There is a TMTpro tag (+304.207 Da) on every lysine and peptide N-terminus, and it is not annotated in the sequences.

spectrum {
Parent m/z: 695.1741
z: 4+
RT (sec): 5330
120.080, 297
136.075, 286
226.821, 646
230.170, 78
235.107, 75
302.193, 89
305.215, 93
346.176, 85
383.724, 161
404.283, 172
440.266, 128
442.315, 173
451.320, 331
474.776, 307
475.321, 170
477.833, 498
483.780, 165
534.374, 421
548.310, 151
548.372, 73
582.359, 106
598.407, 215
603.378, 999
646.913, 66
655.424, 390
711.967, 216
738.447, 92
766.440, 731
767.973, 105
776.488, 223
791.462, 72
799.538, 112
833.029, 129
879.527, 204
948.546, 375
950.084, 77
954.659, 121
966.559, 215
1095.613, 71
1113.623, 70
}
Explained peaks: b3 603.38, b4 766.44, y3^2 477.83, y4^2 534.37, y6^2 655.42, b6-H2O 948.55, y1 451.32, immonium F 120.08, immonium Y 136.08, y8^2 776.49, y7^2 711.97, b6 966.56, y5^2 598.41, b5 879.53, y2^2 442.32, b1 404.28, b2 475.32, y9^2 833.03, y3 954.66, y8-NH3^2 767.97, whole tag 305.22, a4 738.45, y11^2 950.08, internal SF 235.11, b7-H2O 1095.61, b7 1113.62, y6-NH3^2 646.91
Call: VAQYISFLELNQIAKK
Estimated confidence: secure
Elemental formula: C111[13C]21H216N24[15N]6O33; Error: +0.0 ppm; Intensity explained: 76%; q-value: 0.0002; Precursor neutral mass: 2776.667 Da

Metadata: Peptides were generated by digestion with trypsin. Recorded on Orbitrap Fusion Lumos.